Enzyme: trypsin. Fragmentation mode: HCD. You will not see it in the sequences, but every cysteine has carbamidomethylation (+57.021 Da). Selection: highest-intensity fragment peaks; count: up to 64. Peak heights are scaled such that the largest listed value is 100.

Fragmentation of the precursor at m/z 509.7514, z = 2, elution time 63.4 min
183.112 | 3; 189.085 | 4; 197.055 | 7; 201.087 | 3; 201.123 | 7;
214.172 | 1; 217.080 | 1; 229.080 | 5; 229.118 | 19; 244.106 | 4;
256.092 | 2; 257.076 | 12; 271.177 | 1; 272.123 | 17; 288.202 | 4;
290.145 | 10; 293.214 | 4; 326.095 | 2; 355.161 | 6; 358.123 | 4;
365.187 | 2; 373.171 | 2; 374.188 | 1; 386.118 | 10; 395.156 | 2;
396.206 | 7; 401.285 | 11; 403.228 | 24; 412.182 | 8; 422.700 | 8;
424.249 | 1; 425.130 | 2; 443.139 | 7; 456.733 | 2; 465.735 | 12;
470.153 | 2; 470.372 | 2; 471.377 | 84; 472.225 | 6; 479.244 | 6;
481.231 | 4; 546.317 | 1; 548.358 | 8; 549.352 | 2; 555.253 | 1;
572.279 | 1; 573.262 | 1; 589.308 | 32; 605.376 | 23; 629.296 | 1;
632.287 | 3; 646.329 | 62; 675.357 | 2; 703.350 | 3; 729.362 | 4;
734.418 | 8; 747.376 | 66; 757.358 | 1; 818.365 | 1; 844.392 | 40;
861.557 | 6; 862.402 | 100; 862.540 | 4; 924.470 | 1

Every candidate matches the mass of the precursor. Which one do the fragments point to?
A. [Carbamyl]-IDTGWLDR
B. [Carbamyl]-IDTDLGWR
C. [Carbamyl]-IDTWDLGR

Select A ([Carbamyl]-IDTGWLDR).

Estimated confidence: 99%
Explained peaks: 290.15 [y2], 403.23 [y3], 589.31 [y4], 646.33 [y5], 747.38 [y6], 374.19 [y6²⁺], 862.40 [y7], 272.12 [b2], 373.17 [b3], 729.36 [b6], 572.28 [y4-NH3], 629.30 [y5-NH3], 365.19 [y6-H2O²⁺], 422.70 [y7-H2O²⁺], 355.16 [b3-H2O], 412.18 [b4-H2O], 189.09 [int DT-CO], 201.12 [int LD-CO], 217.08 [int DT], 229.12 [int LD], 244.11 [int GW]